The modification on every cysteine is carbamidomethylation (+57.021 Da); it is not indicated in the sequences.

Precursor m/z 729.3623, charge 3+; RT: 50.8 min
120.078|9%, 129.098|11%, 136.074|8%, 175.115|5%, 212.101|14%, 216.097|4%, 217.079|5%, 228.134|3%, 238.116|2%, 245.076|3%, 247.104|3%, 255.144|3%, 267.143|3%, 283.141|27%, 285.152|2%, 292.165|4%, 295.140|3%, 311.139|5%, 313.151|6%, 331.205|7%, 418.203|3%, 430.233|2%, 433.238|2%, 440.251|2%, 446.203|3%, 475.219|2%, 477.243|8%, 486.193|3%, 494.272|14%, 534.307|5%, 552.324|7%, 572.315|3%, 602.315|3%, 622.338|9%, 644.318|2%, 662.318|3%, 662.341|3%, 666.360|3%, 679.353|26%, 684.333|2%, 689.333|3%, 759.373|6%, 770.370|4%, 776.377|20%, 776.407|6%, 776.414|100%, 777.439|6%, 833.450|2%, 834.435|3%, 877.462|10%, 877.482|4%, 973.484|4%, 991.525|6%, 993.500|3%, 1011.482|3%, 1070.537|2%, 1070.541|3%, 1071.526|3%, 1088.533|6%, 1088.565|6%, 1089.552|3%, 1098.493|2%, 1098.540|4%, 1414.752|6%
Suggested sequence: FYKLNTDESPNTPGQYGVR (0.99)
Modified residues: none; Formula: C97H144N26O32; Error: +9.6 ppm; Intensity explained: 41%; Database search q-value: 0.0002; Measured neutral mass: 2185.065 Da
Peaks accounted for: 136.074 -> Imm-Y; 175.115 -> y1; 283.141 -> a2; 295.140 -> internal-PNT-H2O; 311.139 -> b2; 313.151 -> internal-PNT; 331.205 -> y3; 446.203 -> internal-PGQY; 477.243 -> y4-NH3; 494.272 -> y4; 534.307 -> b4-H2O; 552.324 -> b4; 622.338 -> y5; 662.318 -> y6-NH3; 666.360 -> b5; 679.353 -> y6; 759.373 -> y7-NH3; 776.407 -> y7; 877.462 -> y8; 973.484 -> y9-H2O; 1011.482 -> b8; 1070.537 -> y10-H2O; 1071.526 -> y10-NH3; 1088.533 -> y10; 1098.493 -> b9

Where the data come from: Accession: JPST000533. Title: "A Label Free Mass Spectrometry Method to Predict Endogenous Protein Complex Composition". The sample was prepared from Arabidopsis thaliana. Digestion protease: trypsin.